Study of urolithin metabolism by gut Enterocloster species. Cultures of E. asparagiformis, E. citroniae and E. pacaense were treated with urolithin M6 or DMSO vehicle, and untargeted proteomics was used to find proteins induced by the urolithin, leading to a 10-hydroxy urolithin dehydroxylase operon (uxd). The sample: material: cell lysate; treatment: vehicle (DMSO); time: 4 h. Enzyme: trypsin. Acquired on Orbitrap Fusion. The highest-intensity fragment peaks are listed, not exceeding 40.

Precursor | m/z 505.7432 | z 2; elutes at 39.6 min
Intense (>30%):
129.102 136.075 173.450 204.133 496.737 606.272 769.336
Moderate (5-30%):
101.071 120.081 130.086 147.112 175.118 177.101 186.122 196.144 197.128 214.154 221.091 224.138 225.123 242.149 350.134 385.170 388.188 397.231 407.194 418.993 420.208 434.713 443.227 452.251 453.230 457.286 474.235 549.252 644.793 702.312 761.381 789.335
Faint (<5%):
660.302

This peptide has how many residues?
It has 9 residues.

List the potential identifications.
QLYGESEGK
Est. probability: 0.99

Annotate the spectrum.
101.071 is a1, 129.102 is y1-H2O, 130.086 is y1-NH3, 136.075 is immonium Y, 147.112 is y1, 186.122 is y2-H2O, 204.133 is y2, 214.154 is a2, 221.091 is internal-YG, 224.138 is b2-H2O, 225.123 is b2-NH3, 242.149 is b2, 350.134 is internal-YGE, 385.170 is y7 2+, 388.188 is b3-NH3, 420.208 is y4, 496.737 is precursor-H2O 2+, 549.252 is y5, 606.272 is y6, 660.302 is b6-H2O, 769.336 is y7, 789.335 is b7-H2O

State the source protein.
Glucose-6-phosphate isomerase (pgi, A0ABV2FXC2, Enterocloster citroniae), residues 287 to 295; the same sequence is also encoded elsewhere (other genes: 1).